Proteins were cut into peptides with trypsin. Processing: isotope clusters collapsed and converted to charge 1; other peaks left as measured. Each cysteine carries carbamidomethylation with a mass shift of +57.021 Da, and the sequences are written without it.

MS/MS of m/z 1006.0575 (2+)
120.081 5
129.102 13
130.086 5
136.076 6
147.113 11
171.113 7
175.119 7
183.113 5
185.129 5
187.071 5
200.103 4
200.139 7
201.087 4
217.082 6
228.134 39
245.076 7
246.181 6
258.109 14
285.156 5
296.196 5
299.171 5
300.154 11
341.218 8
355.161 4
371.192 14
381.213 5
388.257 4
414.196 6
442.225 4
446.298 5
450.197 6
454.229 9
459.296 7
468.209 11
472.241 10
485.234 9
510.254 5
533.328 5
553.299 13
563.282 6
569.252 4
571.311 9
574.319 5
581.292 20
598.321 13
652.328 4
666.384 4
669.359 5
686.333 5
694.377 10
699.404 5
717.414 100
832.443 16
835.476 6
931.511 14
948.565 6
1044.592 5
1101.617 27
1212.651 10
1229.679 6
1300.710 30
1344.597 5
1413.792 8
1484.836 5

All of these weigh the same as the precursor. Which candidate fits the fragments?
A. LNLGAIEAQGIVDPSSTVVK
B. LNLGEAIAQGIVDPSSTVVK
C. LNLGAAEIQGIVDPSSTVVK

Choice B, LNLGEAIAQGIVDPSSTVVK.

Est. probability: 0.99
Peak labels: y_1-H2O = 129.102; y_1-NH3 = 130.086; y_1 = 147.113; internal-LG = 171.113; internal-AI = 185.129; internal-GE = 187.071; internal-AQ = 200.103; a_2 = 200.139; internal-EA = 201.087; b_2 = 228.134; y_2 = 246.181; internal-GEA = 258.109; internal-NLG = 285.156; internal-QGI = 299.171; internal-LGE = 300.154; b_3 = 341.218; internal-LGEA = 371.192; b_4-NH3 = 381.213; internal-NLGE = 414.196; y_4 = 446.298; internal-PSSTV = 472.241; b_5-NH3 = 510.254; y_5 = 533.328; internal-PSSTVV = 571.311; b_6-NH3 = 581.292; b_6 = 598.321; b_7-NH3 = 694.377; y_7-H2O = 699.404; y_7 = 717.414; y_8 = 832.443; y_9 = 931.511; y_10 = 1044.592; y_11 = 1101.617; y_12-NH3 = 1212.651; y_12 = 1229.679; y_13 = 1300.710; y_14 = 1413.792; y_15 = 1484.836